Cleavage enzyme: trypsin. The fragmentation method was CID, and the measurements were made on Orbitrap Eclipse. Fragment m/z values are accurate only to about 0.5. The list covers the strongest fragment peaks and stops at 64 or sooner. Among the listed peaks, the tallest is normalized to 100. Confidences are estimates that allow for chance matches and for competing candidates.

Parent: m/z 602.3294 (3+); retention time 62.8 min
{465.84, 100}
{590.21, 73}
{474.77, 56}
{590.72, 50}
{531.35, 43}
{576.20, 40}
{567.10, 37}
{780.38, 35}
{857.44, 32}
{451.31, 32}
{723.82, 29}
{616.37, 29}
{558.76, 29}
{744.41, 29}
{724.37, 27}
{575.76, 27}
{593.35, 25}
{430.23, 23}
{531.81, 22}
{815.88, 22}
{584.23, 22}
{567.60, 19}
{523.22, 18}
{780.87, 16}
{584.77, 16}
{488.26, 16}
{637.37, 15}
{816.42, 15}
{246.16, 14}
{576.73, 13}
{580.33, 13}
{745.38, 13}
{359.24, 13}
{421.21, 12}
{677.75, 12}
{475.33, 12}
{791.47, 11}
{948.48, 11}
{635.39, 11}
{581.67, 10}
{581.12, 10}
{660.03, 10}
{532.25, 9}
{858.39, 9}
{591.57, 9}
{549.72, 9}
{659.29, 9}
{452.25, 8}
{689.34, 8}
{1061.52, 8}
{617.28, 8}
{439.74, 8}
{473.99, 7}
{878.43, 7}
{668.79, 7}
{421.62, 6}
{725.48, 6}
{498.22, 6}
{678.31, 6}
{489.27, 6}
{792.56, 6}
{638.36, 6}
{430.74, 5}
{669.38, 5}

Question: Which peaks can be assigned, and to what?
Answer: 246.16 (y2 +AR); 359.24 (y3 +I); 488.26 (y4 +E); 616.37 (y5 +Q); 744.41 (y6 +Q); 857.44 (y7 +L); 558.76 (y10^2 +STA); 689.34 (b4); 948.48 (b7 +STA); 474.77 (b7^2); 1061.52 (b8 +L); 531.35 (b8^2); 659.29 (b10^2 +QQ); 723.82 (b11^2 +E); 780.38 (b12^2 +I); 815.88 (b13^2 +A); 465.84 (b7-18^2); 590.21 (a3); 489.27 (y4 M+1); 617.28 (y5 M+1); 745.38 (y6 M+1); 858.39 (y7 M+1)

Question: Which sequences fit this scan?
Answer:
* [TMTpro]-TDPASTALQQEIAR [very strong, 99%]

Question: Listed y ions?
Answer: y2, y3, y4, y5, y6, y7 and y10.